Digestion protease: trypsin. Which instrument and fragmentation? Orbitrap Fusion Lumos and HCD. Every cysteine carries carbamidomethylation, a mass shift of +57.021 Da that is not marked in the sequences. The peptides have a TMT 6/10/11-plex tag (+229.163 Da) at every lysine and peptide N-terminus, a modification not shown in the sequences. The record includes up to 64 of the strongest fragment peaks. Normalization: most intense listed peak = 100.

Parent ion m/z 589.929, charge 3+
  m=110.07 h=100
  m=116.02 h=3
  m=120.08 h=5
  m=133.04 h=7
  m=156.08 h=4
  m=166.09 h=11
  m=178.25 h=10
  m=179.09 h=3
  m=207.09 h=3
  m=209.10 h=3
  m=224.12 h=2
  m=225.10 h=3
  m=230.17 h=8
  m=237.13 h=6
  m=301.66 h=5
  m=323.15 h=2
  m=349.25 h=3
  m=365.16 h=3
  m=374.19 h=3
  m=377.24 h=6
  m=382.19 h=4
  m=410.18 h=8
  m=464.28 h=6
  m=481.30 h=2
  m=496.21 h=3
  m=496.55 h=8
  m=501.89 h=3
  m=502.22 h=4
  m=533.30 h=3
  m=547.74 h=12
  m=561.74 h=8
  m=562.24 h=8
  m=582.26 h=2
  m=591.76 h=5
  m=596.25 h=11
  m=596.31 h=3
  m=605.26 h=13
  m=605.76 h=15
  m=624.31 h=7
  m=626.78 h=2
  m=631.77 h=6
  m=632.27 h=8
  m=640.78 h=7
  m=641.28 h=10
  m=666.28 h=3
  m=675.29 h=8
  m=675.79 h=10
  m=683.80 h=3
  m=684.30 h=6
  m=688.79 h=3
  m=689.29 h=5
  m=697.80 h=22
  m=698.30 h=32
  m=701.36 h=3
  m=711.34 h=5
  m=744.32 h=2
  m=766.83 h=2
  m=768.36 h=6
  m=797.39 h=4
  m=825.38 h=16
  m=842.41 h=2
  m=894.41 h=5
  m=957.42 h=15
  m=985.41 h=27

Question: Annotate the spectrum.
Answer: 166.09 y1 +F | 237.13 y2 +A | 374.19 y3 +H | 377.24 b1 +F | 464.28 b2 +S | 624.31 b3 +C | 711.34 b4 +S | 768.36 b5 +G | 825.38 b6 +G | 985.41 b7 +C | 561.74 b8^2+ +H | 605.26 b9^2+ +S | 640.78 b10^2+ +A | 697.80 b11^2+ +N | 596.25 b9-18^2+ | 631.77 b10-18^2+ | 688.79 b11-18^2+ | 349.25 a1 | 596.31 a3 | 797.39 a6 | 957.42 a7 | 207.09 internal HS-18 | 209.10 internal HA | 225.10 internal HS | 323.15 internal ANH | 410.18 internal HSAN | 110.07 imm(H) | 120.08 imm(F) | 133.04 imm(C(cam)) | 230.17 whole tag | 562.24 b8^2+ 13C | 605.76 b9^2+ 13C | 632.27 b10-18^2+ 13C | 641.28 b10^2+ 13C | 698.30 b11^2+ 13C

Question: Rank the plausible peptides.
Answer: FSCSGGCHSANHAF
Reliability: confident